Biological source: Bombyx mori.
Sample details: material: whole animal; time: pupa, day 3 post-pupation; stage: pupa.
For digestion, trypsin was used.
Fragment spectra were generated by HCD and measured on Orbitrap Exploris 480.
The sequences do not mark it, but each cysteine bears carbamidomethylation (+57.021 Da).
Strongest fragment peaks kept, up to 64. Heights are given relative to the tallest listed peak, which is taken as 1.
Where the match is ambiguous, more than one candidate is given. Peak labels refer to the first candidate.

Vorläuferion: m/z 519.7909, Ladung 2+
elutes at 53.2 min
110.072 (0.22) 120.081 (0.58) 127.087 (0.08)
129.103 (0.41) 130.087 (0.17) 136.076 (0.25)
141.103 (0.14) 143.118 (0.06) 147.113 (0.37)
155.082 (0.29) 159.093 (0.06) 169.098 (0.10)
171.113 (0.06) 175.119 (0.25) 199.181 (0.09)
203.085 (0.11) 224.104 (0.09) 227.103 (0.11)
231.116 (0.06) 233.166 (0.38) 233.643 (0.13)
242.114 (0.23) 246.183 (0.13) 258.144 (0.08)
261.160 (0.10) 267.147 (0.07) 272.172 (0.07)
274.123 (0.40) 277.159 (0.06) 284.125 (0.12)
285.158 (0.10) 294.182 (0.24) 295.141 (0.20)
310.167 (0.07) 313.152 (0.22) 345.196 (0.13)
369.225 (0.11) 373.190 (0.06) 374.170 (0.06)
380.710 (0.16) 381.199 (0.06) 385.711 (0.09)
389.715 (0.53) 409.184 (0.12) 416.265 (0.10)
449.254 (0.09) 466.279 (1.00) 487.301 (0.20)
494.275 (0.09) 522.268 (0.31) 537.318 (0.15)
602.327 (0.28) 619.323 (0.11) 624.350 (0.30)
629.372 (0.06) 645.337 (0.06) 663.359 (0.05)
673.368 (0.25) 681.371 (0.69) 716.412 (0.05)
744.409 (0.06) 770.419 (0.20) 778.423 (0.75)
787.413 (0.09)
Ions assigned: 175.119 y1+ +R, 272.172 y2+ +P, 369.225 y3+ +P, 466.279 y4+ +P, 537.318 y5+ +A, 624.350 y6+ +S, 681.371 y7+ +G, 778.423 y8+ +P, 389.715 y8++, 261.160 b2+ +LF, 449.254 y4-NH3+, 663.359 y7-H2O+, 380.710 y8-H2O++, 381.199 y8-NH3++, 233.166 a2+, 127.087 int(PG-CO), 141.103 int(AP-CO), 155.082 int(PG), 169.098 int(AP), 224.104 int(PGS-H2O), 242.114 int(PGS), 313.152 int(PGSA), 120.081 immonium F
Proposed peptides:
1. LFPGSAPPPR, 99%
PTMs: none
Chemical formula: C49H75N13O12
Mass error: +1.4 ppm
Matched intensity: 52%
Protein: non-specific serine/threonine protein kinase (101735523, A0A8R1WMC5)
Protein positions: 451-460
Order taken from the database: L1-F2
Further peaks fit a co-eluting peptide: AAEHLPPAPADAVAAR, 3+, precursor 519.61. Ions: 409.184 b4+, 416.265 y4+, 487.301 y5+, 522.268 b5+, 602.327 y6+, 619.323 b6+, 673.368 y7+, 770.419 y8+, 787.413 b8+